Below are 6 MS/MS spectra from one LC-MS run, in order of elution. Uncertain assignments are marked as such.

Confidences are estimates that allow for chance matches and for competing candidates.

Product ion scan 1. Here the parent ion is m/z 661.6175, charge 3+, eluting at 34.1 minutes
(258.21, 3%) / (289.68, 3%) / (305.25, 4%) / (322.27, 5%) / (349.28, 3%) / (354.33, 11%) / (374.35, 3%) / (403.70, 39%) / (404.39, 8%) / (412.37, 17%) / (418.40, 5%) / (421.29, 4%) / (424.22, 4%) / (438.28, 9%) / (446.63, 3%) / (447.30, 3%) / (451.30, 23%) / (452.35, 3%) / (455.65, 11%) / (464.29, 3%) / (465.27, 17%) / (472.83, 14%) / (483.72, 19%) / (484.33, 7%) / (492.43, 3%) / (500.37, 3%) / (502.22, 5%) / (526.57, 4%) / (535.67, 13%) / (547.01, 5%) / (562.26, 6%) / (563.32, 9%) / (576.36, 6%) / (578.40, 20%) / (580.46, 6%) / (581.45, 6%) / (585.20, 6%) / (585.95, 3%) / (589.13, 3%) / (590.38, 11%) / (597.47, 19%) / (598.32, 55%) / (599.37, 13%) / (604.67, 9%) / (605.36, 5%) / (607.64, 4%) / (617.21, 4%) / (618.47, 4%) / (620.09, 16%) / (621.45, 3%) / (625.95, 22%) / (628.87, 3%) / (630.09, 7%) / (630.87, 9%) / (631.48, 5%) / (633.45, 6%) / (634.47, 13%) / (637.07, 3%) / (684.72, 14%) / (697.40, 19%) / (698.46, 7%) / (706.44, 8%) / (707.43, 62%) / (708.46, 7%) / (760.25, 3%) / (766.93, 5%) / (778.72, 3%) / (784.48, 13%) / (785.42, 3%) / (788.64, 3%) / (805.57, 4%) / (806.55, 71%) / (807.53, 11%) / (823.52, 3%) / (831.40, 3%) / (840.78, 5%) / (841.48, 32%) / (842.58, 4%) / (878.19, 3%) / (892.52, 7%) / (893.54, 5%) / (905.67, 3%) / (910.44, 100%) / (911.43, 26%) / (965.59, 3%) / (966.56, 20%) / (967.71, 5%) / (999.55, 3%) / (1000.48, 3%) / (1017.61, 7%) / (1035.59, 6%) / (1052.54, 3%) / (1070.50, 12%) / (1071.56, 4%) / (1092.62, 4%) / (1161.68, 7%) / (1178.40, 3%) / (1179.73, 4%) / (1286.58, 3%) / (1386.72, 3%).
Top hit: (+304.21)-C(+57.02)IEVC(+57.02)C(+57.02)GSVM(+31.99)EM(+15.99)R
Posterior probability: 85%
Lower-ranked matches: another sequence or form, probability 15%
Calculated mass: 1981.8343 Da
Identified fragments: 322.27 (y2) | 354.33 (b3++) | 403.70 (b4++) | 451.30 (y3) | 452.35 (y3 M+1) | 465.27 (b1) | 578.40 (b2) | 707.43 (b3) | 708.46 (b3 M+1) | 766.93 (b10++) | 806.55 (b4) | 807.53 (b4 M+1) | 831.40 (b11++) | 966.56 (b5) | 967.71 (b5 M+1)

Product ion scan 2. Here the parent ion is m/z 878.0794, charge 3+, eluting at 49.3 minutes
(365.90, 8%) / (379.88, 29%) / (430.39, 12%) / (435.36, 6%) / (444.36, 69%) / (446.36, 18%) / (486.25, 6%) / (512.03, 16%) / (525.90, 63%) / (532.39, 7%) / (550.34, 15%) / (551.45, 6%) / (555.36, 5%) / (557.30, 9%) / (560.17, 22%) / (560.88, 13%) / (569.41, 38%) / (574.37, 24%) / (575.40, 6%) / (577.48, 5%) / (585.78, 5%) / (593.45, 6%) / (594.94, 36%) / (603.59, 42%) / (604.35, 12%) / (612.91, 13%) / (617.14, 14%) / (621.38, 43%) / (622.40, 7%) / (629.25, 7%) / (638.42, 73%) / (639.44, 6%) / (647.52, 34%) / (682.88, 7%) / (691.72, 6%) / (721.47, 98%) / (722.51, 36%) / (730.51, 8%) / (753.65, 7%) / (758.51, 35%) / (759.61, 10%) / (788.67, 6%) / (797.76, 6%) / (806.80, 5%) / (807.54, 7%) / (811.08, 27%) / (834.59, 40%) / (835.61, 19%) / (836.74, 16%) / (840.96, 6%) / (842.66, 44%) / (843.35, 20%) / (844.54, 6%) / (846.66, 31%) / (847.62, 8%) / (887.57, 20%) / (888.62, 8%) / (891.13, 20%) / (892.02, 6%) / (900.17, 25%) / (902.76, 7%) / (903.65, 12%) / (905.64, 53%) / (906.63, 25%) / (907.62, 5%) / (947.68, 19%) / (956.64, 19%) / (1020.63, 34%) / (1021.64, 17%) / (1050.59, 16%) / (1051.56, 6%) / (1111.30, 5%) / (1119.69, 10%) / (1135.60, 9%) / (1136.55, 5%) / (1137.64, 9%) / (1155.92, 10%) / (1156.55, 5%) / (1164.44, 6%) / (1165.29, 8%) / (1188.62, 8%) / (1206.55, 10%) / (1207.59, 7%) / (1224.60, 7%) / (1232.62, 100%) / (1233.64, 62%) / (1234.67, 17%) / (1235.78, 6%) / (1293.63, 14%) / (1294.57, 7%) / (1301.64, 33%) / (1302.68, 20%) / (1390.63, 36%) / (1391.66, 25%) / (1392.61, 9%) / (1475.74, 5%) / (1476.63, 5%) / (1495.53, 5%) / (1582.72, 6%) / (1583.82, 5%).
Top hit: (+304.21)-SGTAHEYSSC(+57.02)P(+15.99)DDAIFQSLAR
Posterior probability: 70%
Lower-ranked matches: another sequence or form, probability 30%
Identified fragments: 379.88 (b5++) | 444.36 (b6++) | 446.36 (y4) | 525.90 (b7++) | 532.39 (b3-H2O) | 550.34 (b3) | 551.45 (b3 M+1) | 557.30 (y5-NH3) | 569.41 (b8++) | 574.37 (y5) | 575.40 (y5 M+1) | 593.45 (a4) | 612.91 (b9++) | 621.38 (b4) | 622.40 (b4 M+1) | 721.47 (y6) | 722.51 (y6 M+1) | 730.51 (a5) | 758.51 (b5) | 759.61 (b5 M+1) | 834.59 (y7) | 835.61 (y7 M+1) | 887.57 (b6) | 891.13 (b14-H2O++) | 900.17 (b14++) | 905.64 (y8) | 906.63 (y8 M+1) | 947.68 (b15-H2O++) | 956.64 (b15++) | 1020.63 (y9) | 1021.64 (y9 M+1) | 1050.59 (b7) | 1051.56 (b7 M+1) | 1119.69 (b8-H2O) | 1135.60 (y10) | 1136.55 (y10 M+1) | 1137.64 (b8) | 1206.55 (b9-H2O) | 1207.59 (b9-H2O M+1) | 1224.60 (b9) | 1582.72 (y14) | 1583.82 (y14 M+1)

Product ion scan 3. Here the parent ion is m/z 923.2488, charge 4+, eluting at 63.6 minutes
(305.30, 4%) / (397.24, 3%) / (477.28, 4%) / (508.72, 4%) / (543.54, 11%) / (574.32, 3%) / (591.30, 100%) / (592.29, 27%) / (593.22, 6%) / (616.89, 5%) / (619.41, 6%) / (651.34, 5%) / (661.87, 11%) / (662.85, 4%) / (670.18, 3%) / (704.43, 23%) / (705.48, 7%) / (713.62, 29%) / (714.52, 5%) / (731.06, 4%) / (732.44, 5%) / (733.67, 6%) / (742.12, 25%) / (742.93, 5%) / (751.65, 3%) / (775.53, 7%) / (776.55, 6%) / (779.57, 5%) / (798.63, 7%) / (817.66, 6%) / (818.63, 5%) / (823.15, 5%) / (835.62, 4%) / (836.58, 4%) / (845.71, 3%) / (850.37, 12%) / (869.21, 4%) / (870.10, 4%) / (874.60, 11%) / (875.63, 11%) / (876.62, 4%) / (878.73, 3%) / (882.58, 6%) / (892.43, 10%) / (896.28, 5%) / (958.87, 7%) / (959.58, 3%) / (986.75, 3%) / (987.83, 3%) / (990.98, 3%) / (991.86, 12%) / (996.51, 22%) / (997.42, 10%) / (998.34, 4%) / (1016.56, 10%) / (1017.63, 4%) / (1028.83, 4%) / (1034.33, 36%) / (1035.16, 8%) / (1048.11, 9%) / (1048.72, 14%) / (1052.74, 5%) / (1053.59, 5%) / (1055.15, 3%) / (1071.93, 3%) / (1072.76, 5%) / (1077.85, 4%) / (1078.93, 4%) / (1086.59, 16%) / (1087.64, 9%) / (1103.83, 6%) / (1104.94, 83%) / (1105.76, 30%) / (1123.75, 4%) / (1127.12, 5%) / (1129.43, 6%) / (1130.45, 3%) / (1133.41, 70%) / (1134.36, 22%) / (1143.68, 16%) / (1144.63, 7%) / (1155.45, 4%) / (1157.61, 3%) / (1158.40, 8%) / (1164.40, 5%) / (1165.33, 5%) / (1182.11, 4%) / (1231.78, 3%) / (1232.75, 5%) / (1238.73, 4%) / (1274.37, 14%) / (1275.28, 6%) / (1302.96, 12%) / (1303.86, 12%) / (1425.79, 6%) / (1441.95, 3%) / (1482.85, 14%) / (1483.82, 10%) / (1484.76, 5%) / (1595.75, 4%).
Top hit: (+304.21)-GLNADQLSM(+15.99)LGEK(+304.21)LLGPNAGPDGLIPW(+31.99)TR
Posterior probability: 85%
Lower-ranked matches: another sequence or form, probability 15%
Calculated mass: 3688.9708 Da
Identified fragments: 477.28 (y3-NH3) | 574.32 (y4-NH3) | 591.30 (y4) | 592.29 (y4 M+1) | 704.43 (y5) | 705.48 (y5 M+1) | 713.62 (y13++) | 742.12 (y14++) | 775.53 (b5) | 798.63 (y15++) | 817.66 (y6) | 874.60 (y7) | 892.43 (y22+++) | 991.86 (b13++) | 1016.56 (b7) | 1017.63 (b7 M+1) | 1048.11 (b14++) | 1086.59 (y9) | 1087.64 (y9 M+1) | 1103.83 (b8) | 1104.94 (b15++) | 1133.41 (b16++) | 1143.68 (y10) | 1144.63 (y10 M+1) | 1164.40 (y19++) | 1232.75 (b9-H2O) | 1238.73 (b18++) | 1274.37 (b19++) | 1302.96 (b20++) | 1425.79 (y13) | 1482.85 (y14) | 1483.82 (y14 M+1) | 1595.75 (y15)

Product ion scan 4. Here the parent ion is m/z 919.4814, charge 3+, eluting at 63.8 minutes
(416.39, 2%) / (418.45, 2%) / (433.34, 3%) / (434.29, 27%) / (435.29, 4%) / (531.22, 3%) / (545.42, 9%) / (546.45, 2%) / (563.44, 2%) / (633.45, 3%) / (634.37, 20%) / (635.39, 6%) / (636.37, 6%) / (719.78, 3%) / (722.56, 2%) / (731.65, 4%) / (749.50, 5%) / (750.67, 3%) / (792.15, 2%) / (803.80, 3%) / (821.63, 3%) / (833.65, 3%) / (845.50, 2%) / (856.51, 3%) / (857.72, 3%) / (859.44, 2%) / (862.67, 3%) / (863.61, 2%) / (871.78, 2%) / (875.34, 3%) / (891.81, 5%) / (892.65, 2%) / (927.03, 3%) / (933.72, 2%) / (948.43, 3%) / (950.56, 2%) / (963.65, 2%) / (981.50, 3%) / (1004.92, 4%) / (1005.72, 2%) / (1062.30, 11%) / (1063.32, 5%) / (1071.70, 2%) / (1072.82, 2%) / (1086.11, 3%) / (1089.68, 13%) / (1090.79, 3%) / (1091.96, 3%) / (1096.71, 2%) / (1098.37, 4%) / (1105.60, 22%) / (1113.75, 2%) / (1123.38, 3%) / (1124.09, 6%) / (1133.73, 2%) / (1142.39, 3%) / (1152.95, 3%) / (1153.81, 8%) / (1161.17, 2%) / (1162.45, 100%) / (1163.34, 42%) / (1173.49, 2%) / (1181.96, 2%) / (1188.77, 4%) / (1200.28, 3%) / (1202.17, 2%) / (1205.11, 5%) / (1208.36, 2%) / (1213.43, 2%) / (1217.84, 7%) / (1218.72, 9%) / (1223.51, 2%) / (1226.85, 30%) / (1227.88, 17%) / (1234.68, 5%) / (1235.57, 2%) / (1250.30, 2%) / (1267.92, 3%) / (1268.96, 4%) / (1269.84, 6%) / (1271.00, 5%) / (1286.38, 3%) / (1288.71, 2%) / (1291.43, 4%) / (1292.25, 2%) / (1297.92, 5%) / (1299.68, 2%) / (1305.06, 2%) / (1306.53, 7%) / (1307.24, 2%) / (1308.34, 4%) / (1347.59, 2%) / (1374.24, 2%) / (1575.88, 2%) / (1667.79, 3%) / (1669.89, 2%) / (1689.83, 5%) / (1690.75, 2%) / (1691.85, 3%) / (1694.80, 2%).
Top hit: (+304.21)-EPW(+31.99)LLASQYQDAIRDALFQR
Posterior probability: 85%
Lower-ranked matches: another sequence or form, probability 15%
Calculated mass: 2755.4236 Da
Identified fragments: 433.34 (y3-NH3) | 434.29 (b1) | 435.29 (b1 M+1) | 545.42 (y4-H2O or y9++) | 563.44 (y4) | 634.37 (y5) | 635.39 (y5 M+1) | 862.67 (b4) | 1062.30 (b15++) | 1071.70 (y9-H2O) | 1089.68 (y9) | 1090.79 (y9 M+1) | 1113.75 (y18++) | 1133.73 (b7) | 1162.45 (y19++) | 1218.72 (b18-H2O++)

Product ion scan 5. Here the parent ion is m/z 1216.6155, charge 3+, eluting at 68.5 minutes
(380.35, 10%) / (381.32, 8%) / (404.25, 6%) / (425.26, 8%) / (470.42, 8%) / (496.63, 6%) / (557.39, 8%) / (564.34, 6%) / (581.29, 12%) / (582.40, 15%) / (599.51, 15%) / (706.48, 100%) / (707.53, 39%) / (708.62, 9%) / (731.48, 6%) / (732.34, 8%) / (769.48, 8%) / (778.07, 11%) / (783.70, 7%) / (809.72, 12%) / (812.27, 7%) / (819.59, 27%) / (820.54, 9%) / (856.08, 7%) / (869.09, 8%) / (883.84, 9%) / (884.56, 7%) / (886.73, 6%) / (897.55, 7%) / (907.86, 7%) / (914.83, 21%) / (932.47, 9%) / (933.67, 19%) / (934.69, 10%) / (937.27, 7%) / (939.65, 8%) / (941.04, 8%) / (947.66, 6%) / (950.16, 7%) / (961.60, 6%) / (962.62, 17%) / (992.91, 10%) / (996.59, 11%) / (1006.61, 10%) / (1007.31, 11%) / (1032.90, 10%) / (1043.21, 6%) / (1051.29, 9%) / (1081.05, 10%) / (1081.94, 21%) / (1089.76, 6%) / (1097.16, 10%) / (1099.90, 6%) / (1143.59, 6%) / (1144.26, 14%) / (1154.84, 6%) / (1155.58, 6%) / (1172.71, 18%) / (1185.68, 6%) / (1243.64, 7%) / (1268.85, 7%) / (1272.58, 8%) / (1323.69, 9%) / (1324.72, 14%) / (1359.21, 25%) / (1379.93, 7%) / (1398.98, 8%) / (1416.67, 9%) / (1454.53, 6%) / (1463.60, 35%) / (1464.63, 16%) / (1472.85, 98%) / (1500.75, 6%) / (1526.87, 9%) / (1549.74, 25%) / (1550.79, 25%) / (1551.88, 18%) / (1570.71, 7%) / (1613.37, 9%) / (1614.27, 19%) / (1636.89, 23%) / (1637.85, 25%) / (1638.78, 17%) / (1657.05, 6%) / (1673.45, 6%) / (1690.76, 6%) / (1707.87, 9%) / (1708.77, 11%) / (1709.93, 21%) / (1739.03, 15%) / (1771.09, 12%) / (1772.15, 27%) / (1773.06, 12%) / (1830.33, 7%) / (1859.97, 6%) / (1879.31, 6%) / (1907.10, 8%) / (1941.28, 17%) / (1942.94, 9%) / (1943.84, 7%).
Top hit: NHFSIPISVFEGDTLLGIASPENEFNIPLASYR
Posterior probability: 90%
Calculated mass: 3646.8308 Da
Identified fragments: 425.26 (y3) | 582.40 (b5-NH3) | 599.51 (b5) | 706.48 (y6) | 707.53 (y6 M+1) | 819.59 (y7) | 820.54 (y7 M+1) | 914.83 (b17++) | 933.67 (y8) | 934.69 (y8 M+1) | 939.65 (y17++) | 1006.61 (b19++) | 1089.76 (b21-H2O++) | 1323.69 (y11) | 1463.60 (b27-NH3++) | 1526.87 (b14-H2O) | 1549.74 (y13) | 1550.79 (y13 M+1) | 1636.89 (y14) | 1637.85 (y14 M+1) | 1707.87 (y15) | 1708.77 (y15 M+1) | 1771.09 (b16)

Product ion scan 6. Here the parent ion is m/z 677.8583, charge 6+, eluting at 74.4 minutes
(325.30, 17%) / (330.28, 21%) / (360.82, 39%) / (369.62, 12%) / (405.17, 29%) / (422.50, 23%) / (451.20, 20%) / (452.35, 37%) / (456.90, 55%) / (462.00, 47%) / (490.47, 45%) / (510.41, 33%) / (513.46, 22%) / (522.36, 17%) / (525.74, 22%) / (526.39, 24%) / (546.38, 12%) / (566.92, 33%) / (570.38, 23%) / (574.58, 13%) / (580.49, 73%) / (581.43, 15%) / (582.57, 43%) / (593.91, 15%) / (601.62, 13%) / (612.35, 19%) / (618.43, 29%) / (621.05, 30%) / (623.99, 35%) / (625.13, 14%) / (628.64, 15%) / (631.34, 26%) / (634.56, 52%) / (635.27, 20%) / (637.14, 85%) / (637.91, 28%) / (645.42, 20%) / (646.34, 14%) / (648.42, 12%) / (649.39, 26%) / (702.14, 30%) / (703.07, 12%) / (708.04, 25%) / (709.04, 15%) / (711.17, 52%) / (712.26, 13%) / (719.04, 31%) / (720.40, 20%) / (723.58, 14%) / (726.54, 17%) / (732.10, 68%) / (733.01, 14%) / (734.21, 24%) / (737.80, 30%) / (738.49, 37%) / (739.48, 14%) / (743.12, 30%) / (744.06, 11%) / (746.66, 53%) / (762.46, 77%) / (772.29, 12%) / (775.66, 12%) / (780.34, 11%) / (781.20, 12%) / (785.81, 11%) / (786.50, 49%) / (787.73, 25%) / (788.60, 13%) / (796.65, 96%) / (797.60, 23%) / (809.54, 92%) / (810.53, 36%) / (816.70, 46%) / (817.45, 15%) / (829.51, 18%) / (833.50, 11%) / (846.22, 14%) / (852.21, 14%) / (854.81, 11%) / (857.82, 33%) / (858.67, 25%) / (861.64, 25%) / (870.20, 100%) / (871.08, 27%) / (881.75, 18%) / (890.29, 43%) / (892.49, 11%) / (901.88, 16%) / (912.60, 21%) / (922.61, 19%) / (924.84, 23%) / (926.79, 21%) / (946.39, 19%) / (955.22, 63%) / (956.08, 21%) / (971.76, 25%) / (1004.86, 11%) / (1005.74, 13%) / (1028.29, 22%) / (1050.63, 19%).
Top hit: (+304.21)-FQSAAIGALQEASEAYLVGLFEDTNLC(+57.02)AIH(+15.99)AK(+304.21)
Posterior probability: 65%
Lower-ranked matches: another sequence or form, probability 35%
Identified fragments: 451.20 (y1) | 452.35 (b1) | 522.36 (y2) | 580.49 (b2) | 581.43 (b2 M+1) | 649.39 (b3-H2O) | 738.49 (b4) | 739.48 (b4 M+1) | 762.46 (y17+++) | 796.65 (y11++) | 809.54 (b5) | 810.53 (b5 M+1) | 870.20 (y12++) | 922.61 (b6) | 955.22 (y14++) | 971.76 (b16++) | 1028.29 (b17++) | 1050.63 (b8)

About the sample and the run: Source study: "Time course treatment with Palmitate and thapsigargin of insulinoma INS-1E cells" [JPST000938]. Sample origin: Rattus rattus. Sample conditions: material: INS-1E insulinoma cells; strain: INS-1E. Digestion was done with trypsin. Instrument and fragmentation method: LTQ Orbitrap Velos, CID. Fragment tolerance: 0.5 m/z.